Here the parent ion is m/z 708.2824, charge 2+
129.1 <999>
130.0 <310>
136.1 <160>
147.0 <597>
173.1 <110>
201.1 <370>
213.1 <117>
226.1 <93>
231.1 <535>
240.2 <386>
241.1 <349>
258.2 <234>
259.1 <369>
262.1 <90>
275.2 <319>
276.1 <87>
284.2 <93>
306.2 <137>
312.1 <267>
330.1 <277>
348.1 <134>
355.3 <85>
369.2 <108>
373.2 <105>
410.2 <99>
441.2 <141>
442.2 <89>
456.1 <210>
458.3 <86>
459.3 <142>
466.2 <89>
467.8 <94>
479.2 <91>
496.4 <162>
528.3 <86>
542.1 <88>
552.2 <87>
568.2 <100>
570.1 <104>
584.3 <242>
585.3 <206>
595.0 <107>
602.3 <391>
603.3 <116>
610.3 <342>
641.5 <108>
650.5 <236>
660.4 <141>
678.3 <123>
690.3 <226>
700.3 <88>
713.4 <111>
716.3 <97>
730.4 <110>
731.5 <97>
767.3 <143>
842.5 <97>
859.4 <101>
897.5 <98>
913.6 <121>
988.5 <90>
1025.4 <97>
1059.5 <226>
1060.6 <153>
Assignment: EEAEEKS(+79.97)EEKQ, probability 99%
PTMs: phosphorylation on S7
Elemental formula: C53H87N14O29P
Monoisotopic mass: 1414.5501 Da
Bonds covered: 6 of 10
Species: Mus musculus
Measured neutral mass: 1414.550 Da
Order not fixed by the main ion series: E5-K6, S7-E9
Peaks accounted for:
129.1 <999> y1-H2O
130.0 <310> ?
136.1 <160> ?
147.0 <597> y1
173.1 <110> ?
201.1 <370> ?
213.1 <117> ?
226.1 <93> ?
231.1 <535> a2
240.2 <386> ?
241.1 <349> ?
258.2 <234> y2-NH3
259.1 <369> b2
262.1 <90> ?
275.2 <319> y2
276.1 <87> ?
284.2 <93> ?
306.2 <137> ?
312.1 <267> b3-H2O
330.1 <277> b3
348.1 <134> ?
355.3 <85> ?
369.2 <108> ?
373.2 <105> ?
410.2 <99> ?
441.2 <141> b4-H2O
442.2 <89> ?
456.1 <210> ?
458.3 <86> ?
459.3 <142> b4
466.2 <89> ?
467.8 <94> ?
479.2 <91> y7 2+
496.4 <162> ?
528.3 <86> ?
542.1 <88> ?
552.2 <87> ?
568.2 <100> ?
570.1 <104> ?
584.3 <242> ?
585.3 <206> ?
595.0 <107> ?
602.3 <391> y5-H3PO4
603.3 <116> y5-H3PO4 iso1
610.3 <342> ?
641.5 <108> ?
650.5 <236> ?
660.4 <141> ?
678.3 <123> ?
690.3 <226> ?
700.3 <88> y5
713.4 <111> ?
716.3 <97> b6
730.4 <110> y6-H3PO4
731.5 <97> ?
767.3 <143> ?
842.5 <97> ?
859.4 <101> y7-H3PO4
897.5 <98> ?
913.6 <121> ?
988.5 <90> y8-H3PO4
1025.4 <97> ?
1059.5 <226> y9-H3PO4
1060.6 <153> y9-H3PO4 iso1

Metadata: In terms of species, the sample is from Mus musculus. The instrument used was Orbitrap Fusion Lumos. Fragment masses are of low resolution, good to about 0.5 m/z.